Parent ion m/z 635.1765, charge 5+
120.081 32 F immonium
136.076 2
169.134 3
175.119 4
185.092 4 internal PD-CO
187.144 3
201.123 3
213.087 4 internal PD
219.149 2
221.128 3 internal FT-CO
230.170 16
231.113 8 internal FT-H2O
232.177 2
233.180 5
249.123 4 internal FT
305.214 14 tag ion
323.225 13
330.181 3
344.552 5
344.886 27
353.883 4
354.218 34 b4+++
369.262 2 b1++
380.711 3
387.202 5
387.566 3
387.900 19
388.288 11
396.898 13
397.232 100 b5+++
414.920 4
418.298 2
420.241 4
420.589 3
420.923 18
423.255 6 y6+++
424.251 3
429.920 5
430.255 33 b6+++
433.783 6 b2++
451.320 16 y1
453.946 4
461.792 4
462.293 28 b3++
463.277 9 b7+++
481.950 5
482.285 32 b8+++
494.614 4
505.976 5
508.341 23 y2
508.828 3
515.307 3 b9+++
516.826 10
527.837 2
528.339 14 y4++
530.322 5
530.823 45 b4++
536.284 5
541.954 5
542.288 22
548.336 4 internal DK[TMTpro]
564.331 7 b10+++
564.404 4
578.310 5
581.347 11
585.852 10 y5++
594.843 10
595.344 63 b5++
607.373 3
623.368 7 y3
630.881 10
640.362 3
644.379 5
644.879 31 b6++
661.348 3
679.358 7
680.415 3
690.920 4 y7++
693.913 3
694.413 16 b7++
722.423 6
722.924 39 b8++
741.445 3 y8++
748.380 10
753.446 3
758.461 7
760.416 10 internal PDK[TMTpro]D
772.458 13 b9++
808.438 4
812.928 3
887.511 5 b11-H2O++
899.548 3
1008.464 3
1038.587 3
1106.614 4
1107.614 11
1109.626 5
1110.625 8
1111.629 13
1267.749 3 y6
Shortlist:
1. [TMTpro]-K[TMTpro]EGHEVVGVFTIPDK[TMTpro]DGK[TMTpro] (almost certain)
PTMs: a TMTpro tag on the N-terminus, a TMTpro tag on K1, a TMTpro tag on K15 and a TMTpro tag on K18; Elemental formula: C119[13C]28H239N27[15N]8O40; Monoisotopic mass: 3170.8446 Da; Precursor error: +0.5 ppm; Share of listed intensity explained: 61%; Bond coverage: 17 of 17; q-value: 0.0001; Precursor neutral mass: 3170.846 Da; Order not fixed by the main ion series: none

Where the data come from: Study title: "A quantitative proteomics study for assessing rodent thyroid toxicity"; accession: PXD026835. Organism(s): Rattus norvegicus. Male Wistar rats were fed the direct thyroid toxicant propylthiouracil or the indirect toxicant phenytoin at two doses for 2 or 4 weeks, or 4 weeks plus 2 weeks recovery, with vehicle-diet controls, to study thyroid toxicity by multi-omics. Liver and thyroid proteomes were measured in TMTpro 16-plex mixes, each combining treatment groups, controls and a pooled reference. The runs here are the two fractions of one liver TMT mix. Sample conditions: strain: Wistar (RjHan:WI), male; material: liver; fraction: 2. Enzymatic digestion was performed using trypsin. Fragment spectra were generated by HCD and measured on Q Exactive HF.